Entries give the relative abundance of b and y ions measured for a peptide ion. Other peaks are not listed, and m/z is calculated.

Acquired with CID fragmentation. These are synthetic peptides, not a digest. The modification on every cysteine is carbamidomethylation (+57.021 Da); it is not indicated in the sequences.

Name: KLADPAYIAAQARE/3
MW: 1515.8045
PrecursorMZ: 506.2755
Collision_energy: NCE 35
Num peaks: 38
148.06 4 y1
157.12 1 b3(2+)
188.10 1 y3(2+)
242.19 1 b2
252.13 3 y4(2+)
263.16 1 b5(2+)
287.65 5 y5(2+)
298.67 1 b6(2+)
304.16 8 y2
313.22 2 b3
323.17 10 y6(2+)
375.20 23 y3
379.71 20 y7(2+)
380.21 20 b7(2+)
428.25 4 b4
436.75 32 b8(2+)
461.24 7 y8(2+)
472.27 86 b9(2+)
496.76 8 y9(2+)
503.26 1 y4
507.78 1 b10(2+)
525.30 1 b5
545.29 1 y10(2+)
571.81 14 b11(2+)
574.29 47 y5
596.34 8 b6
602.80 1 y11(2+)
607.33 14 b12(2+)
638.32 1 y12(2+)
645.33 34 y6
685.38 100 b13(2+)
694.86 1 y13(2+)
758.42 5 y7
759.40 26 b7
872.49 13 b8
921.48 1 y8
943.52 4 b9
1014.56 1 b10

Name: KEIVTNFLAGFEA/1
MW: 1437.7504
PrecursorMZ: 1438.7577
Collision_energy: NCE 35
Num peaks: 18
423.19 1 y4
470.30 1 b4
494.22 1 y5
571.34 2 b5
607.31 1 y6
685.39 5 b6
754.38 2 y7
832.46 15 b7
868.42 2 y8
945.54 34 b8
969.47 2 y9
1016.58 57 b9
1068.54 1 y10
1073.60 22 b10
1181.62 1 y11
1220.67 100 b11
1310.66 1 y12
1349.71 91 b12

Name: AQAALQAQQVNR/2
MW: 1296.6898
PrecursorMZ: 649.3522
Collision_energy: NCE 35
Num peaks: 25
200.10 11 b2
271.14 20 b3
289.16 37 y2
342.18 17 b4
358.20 1 y6(2+)
388.23 33 y3
422.23 1 y7(2+)
455.26 36 b5
478.77 3 y8(2+)
514.29 2 y9(2+)
516.29 55 y4
549.80 17 y10(2+)
583.32 34 b6
644.35 2 y5
654.36 15 b7
715.38 94 y6
782.42 28 b8
843.44 100 y7
910.47 24 b9
956.53 53 y8
1009.54 43 b10
1027.56 30 y9
1098.60 36 y10
1123.59 15 b11
1226.66 1 y11

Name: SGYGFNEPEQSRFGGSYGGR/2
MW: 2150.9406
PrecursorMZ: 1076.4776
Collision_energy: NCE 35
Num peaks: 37
365.15 8 b4
452.23 16 y4
512.21 8 b5
522.25 6 y10(2+)
539.26 14 y5
586.28 23 y11(2+)
596.28 18 y6
626.26 6 b6
653.30 58 y7
676.80 4 b12(2+)
755.30 46 b7
763.85 25 y14(2+)
778.84 1 b14(2+)
800.37 100 y8
807.35 4 b15(2+)
820.87 17 y15(2+)
932.40 5 b17(2+)
956.47 6 y9
981.39 30 b9
989.42 6 b19(2+)
1004.45 46 y18(2+)
1032.96 13 y19(2+)
1043.50 16 y10
1109.45 14 b10
1171.56 74 y11
1300.60 1 y12
1352.59 46 b12
1397.66 47 y13
1499.66 7 b13
1526.70 2 y14
1556.68 8 b14
1613.70 10 b15
1640.74 2 y15
1700.73 9 b16
1863.79 3 b17
1920.81 4 b18
1977.84 13 b19

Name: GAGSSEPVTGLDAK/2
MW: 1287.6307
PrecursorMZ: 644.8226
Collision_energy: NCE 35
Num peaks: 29
186.09 1 b3
218.15 3 y2
273.12 3 b4
333.18 7 y3
352.20 1 y7(2+)
360.15 2 b5
400.73 2 y8(2+)
446.26 1 y4
465.25 1 y9(2+)
489.19 13 b6
503.28 10 y5
508.77 1 y10(2+)
552.28 3 y11(2+)
580.79 10 y12(2+)
586.25 1 b7
604.33 15 y6
616.31 3 y13(2+)
685.32 8 b8
703.40 1 y7
786.36 5 b9
800.45 100 y8
843.38 1 b10
929.49 16 y9
956.47 6 b11
1016.53 18 y10
1071.50 7 b12
1103.56 2 y11
1142.53 2 b13
1160.58 2 y12

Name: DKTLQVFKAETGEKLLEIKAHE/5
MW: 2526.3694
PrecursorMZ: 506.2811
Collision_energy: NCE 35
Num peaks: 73
143.06 1 y2(2+)
148.06 3 y1
162.09 1 y4(3+)
173.09 1 b3(2+)
178.58 1 y3(2+)
242.63 3 y4(2+)
244.13 5 b2
280.49 1 y7(3+)
285.12 4 y2
293.66 2 b5(2+)
299.17 100 y5(2+)
318.19 1 y8(3+)
343.20 2 b6(2+)
344.53 1 b9(3+)
345.18 2 b3
356.16 15 y3
360.89 2 y9(3+)
363.69 1 y6(2+)
387.55 1 b10(3+)
420.23 3 y7(2+)
421.23 3 b11(3+)
422.91 1 y11(3+)
440.24 3 b12(3+)
458.26 4 b4
476.78 10 y8(2+)
499.60 1 y13(3+)
516.30 1 b9(2+)
523.28 4 y14(3+)
540.82 6 y9(2+)
580.82 9 b10(2+)
586.32 8 b5
597.34 9 y5
615.00 14 y16(3+)
631.34 3 b11(2+)
633.86 7 y11(2+)
648.03 1 y17(3+)
659.85 2 b12(2+)
685.39 63 b6
690.71 37 y18(3+)
724.38 11 b13(2+)
724.75 11 b19(3+)
726.38 4 y6
728.41 5 y19(3+)
748.90 3 y13(2+)
762.09 1 y20(3+)
784.42 12 y14(2+)
788.42 5 b14(2+)
794.11 2 b21(3+)
804.79 1 y21(3+)
832.46 4 b7
839.46 3 y7
844.96 9 b15(2+)
848.47 4 y15(2+)
901.51 7 b16(2+)
922.00 1 y16(2+)
952.55 1 y8
960.55 1 b8
966.03 1 b17(2+)
971.54 1 y17(2+)
1022.57 1 b18(2+)
1031.59 1 b9
1080.64 1 y9
1086.62 1 b19(2+)
1142.63 1 y20(2+)
1160.63 1 b10
1190.67 1 b21(2+)
1206.68 1 y21(2+)
1209.68 1 y10
1261.68 1 b11
1266.71 1 y11
1318.70 1 b12
1447.74 1 b13
1575.84 1 b14

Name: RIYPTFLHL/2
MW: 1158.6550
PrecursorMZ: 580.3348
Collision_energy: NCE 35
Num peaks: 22
265.16 1 y4(2+)
269.16 23 y2
270.19 3 b2
315.68 1 y5(2+)
316.18 1 b5(2+)
364.21 1 y6(2+)
382.24 4 y3
389.72 2 b6(2+)
433.26 6 b3
446.26 2 b7(2+)
502.28 1 y8(2+)
514.79 86 b8(2+)
529.31 1 y4
530.31 1 b4
630.36 1 y5
631.36 3 b5
727.41 5 y6
778.42 20 b6
890.48 1 y7
891.51 100 b7
1003.56 1 y8
1028.57 1 b8

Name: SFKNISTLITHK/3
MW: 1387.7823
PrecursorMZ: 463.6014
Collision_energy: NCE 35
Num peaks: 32
147.11 5 y1
235.11 13 b2
239.13 8 b4(2+)
249.66 10 y4(2+)
284.17 9 y2
295.67 5 b5(2+)
306.20 26 y5(2+)
339.18 12 b6(2+)
356.72 23 y6(2+)
363.20 5 b3
385.22 54 y3
389.71 7 b7(2+)
400.24 15 y7(2+)
446.25 34 b8(2+)
456.78 10 y8(2+)
477.25 6 b4
498.30 100 y4
513.80 6 y9(2+)
553.32 5 b10(2+)
577.85 79 y10(2+)
590.33 21 b5
611.39 41 y5
621.85 20 b11(2+)
651.38 4 y11(2+)
677.36 13 b6
712.44 46 y6
778.41 27 b7
799.47 7 y7
891.49 12 b8
1004.58 1 b9
1026.59 1 y9
1105.63 1 b10

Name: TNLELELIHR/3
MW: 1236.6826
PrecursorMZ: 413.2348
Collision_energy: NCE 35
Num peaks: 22
175.12 4 y1
213.13 4 y3(2+)
216.10 24 b2
269.68 6 y4(2+)
312.18 11 y2
329.18 6 b3
334.20 7 y5(2+)
390.74 53 y6(2+)
425.26 8 y3
455.26 31 y7(2+)
458.22 1 b4
511.80 100 y8(2+)
532.29 1 b9(2+)
538.35 7 y4
568.82 24 y9(2+)
571.31 2 b5
667.39 2 y5
700.35 2 b6
780.47 2 y6
813.44 1 b7
909.52 1 y7
926.52 1 b8

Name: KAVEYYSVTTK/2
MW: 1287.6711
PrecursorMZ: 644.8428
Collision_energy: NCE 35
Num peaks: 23
200.14 4 b2
248.16 7 y2
296.16 1 b5(2+)
299.21 6 b3
349.21 11 y3
428.25 8 b4
431.22 1 y7(2+)
448.28 7 y4
535.31 20 y5
545.28 1 y9(2+)
571.79 1 b10(2+)
580.80 1 y10(2+)
591.31 14 b5
698.37 35 y6
754.38 9 b6
841.41 7 b7
861.44 64 y7
940.48 18 b8
990.48 67 y8
1041.53 20 b9
1089.55 82 y9
1142.57 15 b10
1160.58 100 y10